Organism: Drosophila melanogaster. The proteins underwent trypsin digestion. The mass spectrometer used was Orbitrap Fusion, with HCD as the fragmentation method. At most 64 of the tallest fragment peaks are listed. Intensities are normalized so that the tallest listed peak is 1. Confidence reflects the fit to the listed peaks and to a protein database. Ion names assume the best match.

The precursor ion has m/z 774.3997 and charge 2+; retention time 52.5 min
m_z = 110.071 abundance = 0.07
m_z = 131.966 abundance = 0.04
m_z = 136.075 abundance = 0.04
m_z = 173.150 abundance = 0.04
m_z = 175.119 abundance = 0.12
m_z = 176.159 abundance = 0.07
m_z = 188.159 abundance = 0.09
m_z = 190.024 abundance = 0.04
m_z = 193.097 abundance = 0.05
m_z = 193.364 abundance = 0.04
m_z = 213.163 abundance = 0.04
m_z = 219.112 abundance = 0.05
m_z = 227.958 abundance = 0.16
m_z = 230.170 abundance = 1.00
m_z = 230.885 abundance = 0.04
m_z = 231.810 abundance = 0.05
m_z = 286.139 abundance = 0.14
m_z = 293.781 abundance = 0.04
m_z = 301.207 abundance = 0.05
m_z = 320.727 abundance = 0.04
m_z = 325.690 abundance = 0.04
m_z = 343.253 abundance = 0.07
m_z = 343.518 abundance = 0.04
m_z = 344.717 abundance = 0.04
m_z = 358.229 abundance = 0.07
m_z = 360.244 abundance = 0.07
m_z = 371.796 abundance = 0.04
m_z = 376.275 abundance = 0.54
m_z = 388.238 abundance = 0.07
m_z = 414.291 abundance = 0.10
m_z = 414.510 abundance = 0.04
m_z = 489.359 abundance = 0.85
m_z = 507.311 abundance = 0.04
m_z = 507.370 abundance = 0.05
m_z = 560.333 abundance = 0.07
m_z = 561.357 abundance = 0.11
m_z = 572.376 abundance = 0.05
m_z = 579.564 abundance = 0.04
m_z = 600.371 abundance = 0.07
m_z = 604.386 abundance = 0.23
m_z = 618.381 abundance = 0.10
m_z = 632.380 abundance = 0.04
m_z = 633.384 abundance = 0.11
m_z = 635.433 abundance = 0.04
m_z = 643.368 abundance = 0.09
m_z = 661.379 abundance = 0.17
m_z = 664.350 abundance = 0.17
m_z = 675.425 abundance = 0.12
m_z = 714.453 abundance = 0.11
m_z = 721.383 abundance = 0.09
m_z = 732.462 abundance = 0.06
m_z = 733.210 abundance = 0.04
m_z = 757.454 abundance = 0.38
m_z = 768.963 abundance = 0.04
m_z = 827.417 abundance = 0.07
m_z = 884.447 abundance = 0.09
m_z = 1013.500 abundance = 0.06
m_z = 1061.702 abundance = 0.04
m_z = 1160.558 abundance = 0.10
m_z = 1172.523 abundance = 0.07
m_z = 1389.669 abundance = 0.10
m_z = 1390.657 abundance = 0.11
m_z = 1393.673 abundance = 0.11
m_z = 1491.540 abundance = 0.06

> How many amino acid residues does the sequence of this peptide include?
Number of residues: 9.

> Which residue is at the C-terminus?
Lysine [K].

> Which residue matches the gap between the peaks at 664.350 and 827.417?
Gap: 163.067 | Match: tyrosine (Y) | Residue mass: 163.063

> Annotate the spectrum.
136.08 → immonium Y
230.17 → tag ion
360.24 → a2
376.28 → y1
388.24 → b2
507.31 → a3
561.36 → y3
664.35 → b4
721.38 → y4
827.42 → b5
884.45 → y5
1013.50 → y6
1160.56 → y7
1172.52 → b8

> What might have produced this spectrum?
(tmt)-SAFEYC(cam)GQK(tmt)
Posterior probability: 98%
Alternatives: -

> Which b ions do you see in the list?
b2, b4, b5 and b8.